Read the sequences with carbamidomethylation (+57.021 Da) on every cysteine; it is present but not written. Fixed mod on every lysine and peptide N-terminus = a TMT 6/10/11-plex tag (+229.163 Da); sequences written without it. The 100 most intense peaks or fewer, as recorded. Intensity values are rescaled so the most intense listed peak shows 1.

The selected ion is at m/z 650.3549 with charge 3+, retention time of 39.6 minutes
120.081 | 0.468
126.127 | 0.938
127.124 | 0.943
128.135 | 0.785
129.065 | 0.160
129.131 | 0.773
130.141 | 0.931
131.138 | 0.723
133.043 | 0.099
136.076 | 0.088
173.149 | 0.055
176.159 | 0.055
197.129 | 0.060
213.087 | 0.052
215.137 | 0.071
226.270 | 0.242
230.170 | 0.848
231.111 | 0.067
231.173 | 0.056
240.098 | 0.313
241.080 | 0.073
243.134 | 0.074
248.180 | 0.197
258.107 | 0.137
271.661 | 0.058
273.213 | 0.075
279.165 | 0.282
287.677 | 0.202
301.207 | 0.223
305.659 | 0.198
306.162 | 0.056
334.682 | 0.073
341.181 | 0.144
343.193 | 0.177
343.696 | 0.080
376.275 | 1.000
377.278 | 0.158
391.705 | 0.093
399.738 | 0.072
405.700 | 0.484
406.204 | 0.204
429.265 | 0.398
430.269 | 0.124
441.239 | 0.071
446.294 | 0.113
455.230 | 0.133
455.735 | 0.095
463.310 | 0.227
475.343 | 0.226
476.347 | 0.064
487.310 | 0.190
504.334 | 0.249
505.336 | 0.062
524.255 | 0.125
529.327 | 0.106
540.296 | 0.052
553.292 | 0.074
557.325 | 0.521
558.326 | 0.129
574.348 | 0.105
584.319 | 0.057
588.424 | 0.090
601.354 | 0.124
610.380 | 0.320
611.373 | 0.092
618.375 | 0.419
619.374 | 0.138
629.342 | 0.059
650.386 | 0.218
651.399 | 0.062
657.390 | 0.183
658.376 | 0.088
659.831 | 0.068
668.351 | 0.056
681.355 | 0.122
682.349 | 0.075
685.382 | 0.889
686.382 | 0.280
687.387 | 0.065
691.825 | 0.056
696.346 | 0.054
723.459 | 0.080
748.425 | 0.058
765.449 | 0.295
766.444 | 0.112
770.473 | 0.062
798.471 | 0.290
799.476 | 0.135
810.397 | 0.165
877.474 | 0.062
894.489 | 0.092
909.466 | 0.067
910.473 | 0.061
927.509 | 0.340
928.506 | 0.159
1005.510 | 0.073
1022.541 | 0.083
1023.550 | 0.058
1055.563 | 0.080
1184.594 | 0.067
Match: AQQQLEQEFNQK
Reliability: 99%
Calculated monoisotopic mass: 1948.0420 Da | Error: +0.5 ppm | Explained intensity: 69% | Bond coverage: 11 of 11 | From protein: Rab GTPase-binding effector protein 1 (RABEP1, Q15276) | Location: 31-42 | Taxon: Homo sapiens | Residues the ladder does not order: none
Fragment annotation: y1 376.28; y2 504.33; y3 618.38; y4 765.45; y5 894.49; y6 1022.54; b1 301.21; b2 429.27; b3 557.33; b4 685.38; b5 798.47; b6 927.51; b7 1055.56; y2-NH3 487.31; y3-NH3 601.35; y4-NH3 748.43; y6-NH3 1005.51; b3-NH3 540.30; b4-NH3 668.35; a1 273.21; a3 529.33; a4 657.39; a5 770.47; LE-CO internal 215.14; EQ-H2O internal 240.10; LE internal 243.13; EQ internal 258.11; imm. F 120.08; tag ion 230.17; reporter ion 126.13; reporter ion 127.12; reporter ion 128.14; reporter ion 129.13; reporter ion 130.14; reporter ion 131.14; tag ion isotope 231.17; y1 isotope 377.28; b2 isotope 430.27; y2 isotope 505.34; b3 isotope 558.33; y3 isotope 619.37; b4 isotope 686.38; b4 2nd isotope 687.39; b5 isotope 799.48; b6 isotope 928.51; y6 isotope 1023.55

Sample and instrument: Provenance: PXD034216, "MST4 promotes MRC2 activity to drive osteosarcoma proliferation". organism=Homo sapiens. Experimental condition: strain: SaOS-2; material: osteosarcoma cells; tmt mix: MST4 overexpression and empty vector control, three replicates each. Enzyme: trypsin. Instrument and fragmentation method: Orbitrap Fusion, HCD.